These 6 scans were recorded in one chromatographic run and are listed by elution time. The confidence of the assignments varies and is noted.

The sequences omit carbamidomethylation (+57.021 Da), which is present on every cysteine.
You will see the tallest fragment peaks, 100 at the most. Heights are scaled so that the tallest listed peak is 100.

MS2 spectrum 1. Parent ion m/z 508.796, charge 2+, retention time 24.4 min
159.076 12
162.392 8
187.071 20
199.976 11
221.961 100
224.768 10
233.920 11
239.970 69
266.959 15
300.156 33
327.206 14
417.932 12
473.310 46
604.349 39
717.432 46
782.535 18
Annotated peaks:
m/z 473.310: y4
m/z 717.432: y6
m/z 604.349: y5
m/z 300.156: b3
m/z 187.071: b2
m/z 327.206: PTK internal
m/z 159.076: a2
Matches:
1. GEIIMPTKK, probability 80%

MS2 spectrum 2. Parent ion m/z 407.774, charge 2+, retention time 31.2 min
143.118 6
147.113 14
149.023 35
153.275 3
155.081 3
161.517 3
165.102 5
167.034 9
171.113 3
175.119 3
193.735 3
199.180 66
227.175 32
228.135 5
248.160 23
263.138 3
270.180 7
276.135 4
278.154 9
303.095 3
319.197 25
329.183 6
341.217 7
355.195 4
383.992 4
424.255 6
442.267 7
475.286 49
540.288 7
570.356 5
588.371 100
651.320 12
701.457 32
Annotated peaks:
m/z 588.371: y6
m/z 199.180: a2
m/z 475.286: y5
m/z 701.457: y7
m/z 227.175: b2
m/z 319.197: y3
m/z 248.160: y2
m/z 147.113: y1
m/z 270.180: IGV internal
m/z 341.217: IGVA internal
m/z 143.118: IG-CO internal
m/z 329.183: GVAT internal
m/z 228.135: GVA internal
m/z 570.356: y6-H2O
m/z 171.113: IG internal
Matches:
1. ILIGVATK, probability 95%
Matched intensity: 75%

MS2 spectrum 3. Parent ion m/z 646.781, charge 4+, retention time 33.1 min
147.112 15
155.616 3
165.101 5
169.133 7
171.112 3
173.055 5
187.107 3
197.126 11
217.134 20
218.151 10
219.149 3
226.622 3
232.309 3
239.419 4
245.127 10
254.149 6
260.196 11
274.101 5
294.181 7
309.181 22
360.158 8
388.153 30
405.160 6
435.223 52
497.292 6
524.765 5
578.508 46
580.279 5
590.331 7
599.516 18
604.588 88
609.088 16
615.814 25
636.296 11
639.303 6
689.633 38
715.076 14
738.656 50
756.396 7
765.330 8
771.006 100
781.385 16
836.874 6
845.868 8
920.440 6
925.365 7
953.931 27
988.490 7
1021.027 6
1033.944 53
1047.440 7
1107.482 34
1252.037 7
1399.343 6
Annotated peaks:
m/z 771.006: y18+++
m/z 1033.944: y16++
m/z 738.656: y17+++
m/z 578.508: y18++++
m/z 689.633: y16+++
m/z 1107.482: y17++
m/z 953.931: y15++
m/z 217.134: PF-CO internal
m/z 147.112: y1
m/z 636.296: y15+++
m/z 218.151: y2
m/z 245.127: PF internal
m/z 405.160: PFC internal
m/z 274.101: b3
m/z 173.055: b2
Matches:
1. GDTPFCSEECRQEQIERDEAK, probability 90%
Matched intensity: 48%

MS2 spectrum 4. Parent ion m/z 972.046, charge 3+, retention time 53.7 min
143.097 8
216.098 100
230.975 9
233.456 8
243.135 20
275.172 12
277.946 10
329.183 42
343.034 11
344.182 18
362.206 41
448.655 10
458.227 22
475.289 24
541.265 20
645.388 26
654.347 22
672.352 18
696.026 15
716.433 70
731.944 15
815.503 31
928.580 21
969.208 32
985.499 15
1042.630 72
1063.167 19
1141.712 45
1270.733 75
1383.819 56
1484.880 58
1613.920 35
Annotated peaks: none made
Matches: no peptide assigned

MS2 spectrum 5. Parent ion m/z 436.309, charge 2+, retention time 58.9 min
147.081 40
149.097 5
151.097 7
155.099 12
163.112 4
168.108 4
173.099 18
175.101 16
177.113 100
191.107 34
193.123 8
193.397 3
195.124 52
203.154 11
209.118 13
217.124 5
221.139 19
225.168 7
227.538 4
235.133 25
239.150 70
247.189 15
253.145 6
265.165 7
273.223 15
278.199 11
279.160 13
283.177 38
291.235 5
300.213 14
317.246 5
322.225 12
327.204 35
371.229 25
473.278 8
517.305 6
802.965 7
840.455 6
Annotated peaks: none made
Matches: no confident match

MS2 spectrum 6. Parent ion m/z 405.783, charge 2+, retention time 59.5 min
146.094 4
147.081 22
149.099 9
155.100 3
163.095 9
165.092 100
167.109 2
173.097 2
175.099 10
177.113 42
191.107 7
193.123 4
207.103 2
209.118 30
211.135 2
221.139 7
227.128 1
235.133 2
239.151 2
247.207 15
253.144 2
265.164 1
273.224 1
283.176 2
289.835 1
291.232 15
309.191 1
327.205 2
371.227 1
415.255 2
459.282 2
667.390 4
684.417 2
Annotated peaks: none made
Matches: not identified

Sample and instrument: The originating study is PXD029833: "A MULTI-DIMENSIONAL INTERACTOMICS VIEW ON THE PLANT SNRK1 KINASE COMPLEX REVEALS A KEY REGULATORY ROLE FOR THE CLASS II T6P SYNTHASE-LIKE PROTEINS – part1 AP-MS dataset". The sample is from Arabidopsis thaliana. The protease here was trypsin.